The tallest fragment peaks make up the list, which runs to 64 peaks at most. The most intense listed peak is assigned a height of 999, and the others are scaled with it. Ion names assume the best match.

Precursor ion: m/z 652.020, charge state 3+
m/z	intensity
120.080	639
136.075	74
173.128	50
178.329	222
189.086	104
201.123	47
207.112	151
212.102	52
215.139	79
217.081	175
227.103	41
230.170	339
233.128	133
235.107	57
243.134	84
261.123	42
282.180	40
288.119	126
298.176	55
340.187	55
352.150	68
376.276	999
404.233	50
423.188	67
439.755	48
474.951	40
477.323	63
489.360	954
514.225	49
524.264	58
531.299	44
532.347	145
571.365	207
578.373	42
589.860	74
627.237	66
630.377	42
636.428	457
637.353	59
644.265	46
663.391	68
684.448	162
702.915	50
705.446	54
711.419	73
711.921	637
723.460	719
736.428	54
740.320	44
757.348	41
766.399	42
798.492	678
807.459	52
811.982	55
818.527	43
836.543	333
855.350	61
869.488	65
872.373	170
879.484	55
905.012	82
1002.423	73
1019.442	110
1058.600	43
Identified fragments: 376.276 -> y1, 489.360 -> y2, 636.428 -> y3, 723.460 -> y4, 836.543 -> y5, 869.488 -> y14++, 217.081 -> b2, 288.119 -> b3, 644.265 -> b7, 757.348 -> b8, 872.373 -> b9, 1019.442 -> b10, 705.446 -> y4-H2O, 818.527 -> y5-H2O, 627.237 -> b7-NH3, 740.320 -> b8-NH3, 855.350 -> b9-NH3, 1002.423 -> b10-NH3, 189.086 -> a2, 173.128 -> int(LS-CO), 201.123 -> int(LS), 207.112 -> int(SF-CO), 235.107 -> int(SF), 120.080 -> Imm-F, 230.170 -> intact tag
Proposed peptide: SEAANGNLDFVLSFLK(+229.16)
Estimated confidence: 0.99
Not ruled out: n/a
Modifications: a TMT 6/10/11-plex tag on K16
Theoretical neutral mass: 1953.0410 Da
Share of listed intensity explained: 60%
Cleavages seen: 11 of 15
Protein match: Leucine-rich PPR motif-containing protein, mitochondrial (LRPPRC, P42704)
Measured neutral mass: 1953.038 Da

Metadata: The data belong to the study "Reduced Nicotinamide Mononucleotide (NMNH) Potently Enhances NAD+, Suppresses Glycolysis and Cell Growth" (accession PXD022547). The biological source of the sample is Homo sapiens. Conditions of this sample: material: cultured cells. Digestion of the proteins employed trypsin. These are HCD spectra acquired on Orbitrap Fusion Lumos.